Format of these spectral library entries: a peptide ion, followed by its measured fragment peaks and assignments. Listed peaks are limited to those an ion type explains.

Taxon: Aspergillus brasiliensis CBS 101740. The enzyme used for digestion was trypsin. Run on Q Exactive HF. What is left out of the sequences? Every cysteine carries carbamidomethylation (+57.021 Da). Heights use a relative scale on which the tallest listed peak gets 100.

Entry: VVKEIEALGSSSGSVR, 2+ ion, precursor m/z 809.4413
171.147=20 a2
175.118=29 y1
456.279=48 b4
569.366=25 b5
710.370=56 y14++
722.383=28 b15++
736.357=77 y8
849.438=44 y9
920.475=56 y10
1049.520=100 y11
1162.598=74 y12
1291.655=35 y13
Posterior probability: 0.99

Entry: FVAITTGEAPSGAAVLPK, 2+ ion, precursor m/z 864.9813
120.081=12 imm F
219.149=35 a2
244.165=38 y2
247.143=69 b2
318.180=100 b3
357.248=19 y3
483.253=24 internal-PSGAAV
839.492=56 y9
910.536=23 y10
1096.590=35 y12
1197.631=39 y13
1298.673=45 y14
Posterior probability: 0.99

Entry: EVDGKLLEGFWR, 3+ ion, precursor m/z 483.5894
102.055=30 a1
120.081=100 imm F
175.119=57 y1
201.124=73 a2
229.118=35 b2
565.284=82 y4
624.329=28 b6-H2O
694.328=59 y5
807.409=45 y6
920.497=62 y7
Posterior probability: 0.99

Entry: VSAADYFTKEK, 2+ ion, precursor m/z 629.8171
129.102=57 y1-H2O
136.076=96 imm Y
147.112=40 y1
159.113=92 a2
169.097=57 b2-H2O
187.108=100 b2
240.134=65 b3-H2O
505.299=57 y4
580.282=60 y10++
815.422=67 y6
930.458=49 y7
1001.493=54 y8
1159.543=53 y10
Posterior probability: 0.99